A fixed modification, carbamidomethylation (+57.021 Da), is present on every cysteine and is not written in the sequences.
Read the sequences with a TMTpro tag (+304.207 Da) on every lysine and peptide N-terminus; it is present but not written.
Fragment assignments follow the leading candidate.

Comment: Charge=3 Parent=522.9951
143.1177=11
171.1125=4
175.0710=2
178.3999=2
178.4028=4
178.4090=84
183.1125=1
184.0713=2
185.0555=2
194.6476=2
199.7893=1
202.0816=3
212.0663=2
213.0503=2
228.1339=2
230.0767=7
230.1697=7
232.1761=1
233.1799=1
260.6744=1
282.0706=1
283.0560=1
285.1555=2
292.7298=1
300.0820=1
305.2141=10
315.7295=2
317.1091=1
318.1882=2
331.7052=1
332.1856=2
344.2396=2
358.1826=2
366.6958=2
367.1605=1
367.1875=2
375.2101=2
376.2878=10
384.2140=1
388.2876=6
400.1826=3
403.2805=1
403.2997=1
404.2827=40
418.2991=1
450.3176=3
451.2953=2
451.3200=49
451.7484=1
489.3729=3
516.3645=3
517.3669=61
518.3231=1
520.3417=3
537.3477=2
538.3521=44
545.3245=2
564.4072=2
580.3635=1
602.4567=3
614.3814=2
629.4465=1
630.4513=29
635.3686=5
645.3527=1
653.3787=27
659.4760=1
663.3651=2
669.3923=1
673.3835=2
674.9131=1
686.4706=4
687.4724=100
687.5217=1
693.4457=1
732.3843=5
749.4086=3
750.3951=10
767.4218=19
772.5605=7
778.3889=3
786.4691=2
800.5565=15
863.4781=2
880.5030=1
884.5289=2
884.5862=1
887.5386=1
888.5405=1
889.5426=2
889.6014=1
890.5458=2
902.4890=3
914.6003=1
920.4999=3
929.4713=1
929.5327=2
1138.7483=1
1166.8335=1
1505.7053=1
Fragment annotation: y(1) +K = 451.3200; y(2) +S = 538.3521; y(3) +D = 653.3787; y(4) +N = 767.4218; y(4)++ = 384.2140; y(5) +L = 880.5030; b(1) +V = 404.2827; b(2) +L = 517.3669; b(3) +L = 630.4513; b(4) +G = 687.4724; b(5) +L = 800.5565; b(6) +N = 914.6003; y(2)-H2O = 520.3417; y(2)-H2O++ = 260.6744; y(3)-H2O = 635.3686; y(3)-H2O++ = 318.1882; y(4)-H2O = 749.4086; y(4)-NH3 = 750.3951; y(4)-H2O++ = 375.2101; y(5)-NH3 = 863.4781; y(6)-NH3 = 920.4999; a(1) = 376.2878; a(2) = 489.3729; a(3) = 602.4567; a(4) = 659.4760; a(5) = 772.5605; internal LG-CO = 143.1177; internal LG = 171.1125; internal ND-CO = 202.0816; internal LN = 228.1339; internal ND = 230.0767; internal GLN = 285.1555; internal NDS = 317.1091; internal GLND = 400.1826; tag ion = 305.2141
Best hit: VLLGLNDSK
Chance of being right: 99%
Chemical formula: C58[13C]14H125N13[15N]4O20; Calculated monoisotopic mass: 1565.9638 Da; Matched intensity: 70%; From protein: HEAT repeat-containing protein 6 (HEATR6, Q6AI08); Location: 818-826; Organism: Homo sapiens; Observed mass: 1565.963 Da

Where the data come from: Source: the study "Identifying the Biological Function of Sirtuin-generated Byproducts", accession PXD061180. The specimen is from Homo sapiens. The sample: strain: HCT116; material: cell lysate; extract: soluble fraction after 48-58 °C heat gradient; multiplexed treatments: water control, O-acetyl-ADP-ribose, ADP-ribose, nicotinamide, NAD, AMP (1 mM each). Enzyme used for proteolysis: trypsin. Instrument and fragmentation method: Orbitrap Fusion Lumos, HCD.